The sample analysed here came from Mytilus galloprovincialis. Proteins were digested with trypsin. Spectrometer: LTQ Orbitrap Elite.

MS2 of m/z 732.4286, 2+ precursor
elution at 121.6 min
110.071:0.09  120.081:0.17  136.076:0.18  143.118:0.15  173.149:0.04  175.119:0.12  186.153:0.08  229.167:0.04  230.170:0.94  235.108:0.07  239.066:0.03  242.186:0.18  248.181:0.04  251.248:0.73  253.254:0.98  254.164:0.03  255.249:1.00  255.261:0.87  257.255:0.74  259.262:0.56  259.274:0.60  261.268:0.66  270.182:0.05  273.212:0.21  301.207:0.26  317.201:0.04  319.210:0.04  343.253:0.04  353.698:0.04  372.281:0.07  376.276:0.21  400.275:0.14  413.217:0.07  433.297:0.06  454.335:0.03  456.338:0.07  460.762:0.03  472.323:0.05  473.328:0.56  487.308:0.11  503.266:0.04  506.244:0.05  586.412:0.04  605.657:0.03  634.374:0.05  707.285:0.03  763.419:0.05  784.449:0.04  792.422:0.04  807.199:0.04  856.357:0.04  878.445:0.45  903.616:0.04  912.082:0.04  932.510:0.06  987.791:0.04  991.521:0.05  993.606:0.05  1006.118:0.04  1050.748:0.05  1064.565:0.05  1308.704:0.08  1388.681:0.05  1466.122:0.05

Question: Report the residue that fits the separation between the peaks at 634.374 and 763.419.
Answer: Here the gap is 129.045, a match for glutamate (E) with its residue mass of 129.043.

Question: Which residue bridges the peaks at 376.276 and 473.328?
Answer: Gap of 97.052 observed, consistent with residue mass 97.053 for proline (P).

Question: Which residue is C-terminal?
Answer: K = lysine.

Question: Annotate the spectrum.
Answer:
y1 +K(+229.16) 376.276
y2 +P 473.328
y3 +I 586.412
b1 +(+229.16)-A 301.207
b2 +V 400.275
b3 +S 487.308
b4 +F 634.374
b5 +E 763.419
b6 +D 878.445
b7 +I 991.521
a1 273.212
a2 372.281
F immonium 120.081
cleaved tag 230.170

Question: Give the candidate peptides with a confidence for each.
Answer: (+229.16)-AVSFEDIPK(+229.16)
Reliability: 99%

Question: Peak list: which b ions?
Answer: b1, b2, b3, b4, b5, b6 and b7.

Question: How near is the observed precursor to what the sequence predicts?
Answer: Error -0.7 ppm vs. calculated m/z 732.4291.